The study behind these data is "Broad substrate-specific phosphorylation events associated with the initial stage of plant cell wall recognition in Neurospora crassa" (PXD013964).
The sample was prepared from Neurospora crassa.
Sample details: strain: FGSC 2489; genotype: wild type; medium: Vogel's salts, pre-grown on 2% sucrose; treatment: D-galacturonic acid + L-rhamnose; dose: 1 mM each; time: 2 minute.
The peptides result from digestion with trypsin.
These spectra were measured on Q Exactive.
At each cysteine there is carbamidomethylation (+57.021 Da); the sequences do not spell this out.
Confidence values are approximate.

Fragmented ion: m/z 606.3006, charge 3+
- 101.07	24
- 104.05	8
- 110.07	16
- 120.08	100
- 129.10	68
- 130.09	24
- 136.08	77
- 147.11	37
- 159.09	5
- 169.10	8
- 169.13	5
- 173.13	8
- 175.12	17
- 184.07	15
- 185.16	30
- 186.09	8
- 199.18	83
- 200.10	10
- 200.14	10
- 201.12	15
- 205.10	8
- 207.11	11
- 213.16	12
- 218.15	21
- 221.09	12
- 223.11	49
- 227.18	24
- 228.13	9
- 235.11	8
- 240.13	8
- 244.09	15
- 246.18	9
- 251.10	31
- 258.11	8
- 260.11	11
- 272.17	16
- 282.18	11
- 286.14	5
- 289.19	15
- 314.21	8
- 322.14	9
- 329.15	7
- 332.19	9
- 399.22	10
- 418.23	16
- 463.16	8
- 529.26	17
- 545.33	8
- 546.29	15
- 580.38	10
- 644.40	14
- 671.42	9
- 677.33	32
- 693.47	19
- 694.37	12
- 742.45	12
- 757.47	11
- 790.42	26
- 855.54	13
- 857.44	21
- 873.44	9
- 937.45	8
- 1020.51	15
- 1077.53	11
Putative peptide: IISYAQGFM[Oxidation]LMQEAAK
ID confidence: 0.99
Could also be: -
Molecular formula: C81H129N19O24S2; Monoisotopic mass: 1815.8899 Da; Mass error: -5.5 ppm; Bond coverage: 10 of 15; Protein: 6-phosphogluconate dehydrogenase, decarboxylating (ppm-2, Q7SFZ4); Location: 334-349; Species: Neurospora crassa; Residues the ladder does not order: Y4-F8
Peak labels: 101.07 [imm. Q], 104.05 [imm. M], 120.08 [imm. F], 129.10 [y1-H2O], 130.09 [y1-NH3], 136.08 [imm. Y], 147.11 [y1], 186.09 [QG internal], 199.18 [a2], 200.10 [AQ internal], 200.14 [y2-H2O], 201.12 [y2-NH3], 205.10 [GF internal], 207.11 [YA-CO internal], 218.15 [y2], 223.11 [SY-CO internal], 227.18 [b2], 235.11 [YA internal], 251.10 [SY internal], 258.11 [QE internal], 260.11 [MQ internal], 289.19 [y3], 314.21 [b3], 322.14 [SYA internal], 329.15 [QEA internal], 418.23 [y4], 529.26 [y5-NH3], 546.29 [y5], 677.33 [y6], 790.42 [y7], 937.45 [y8]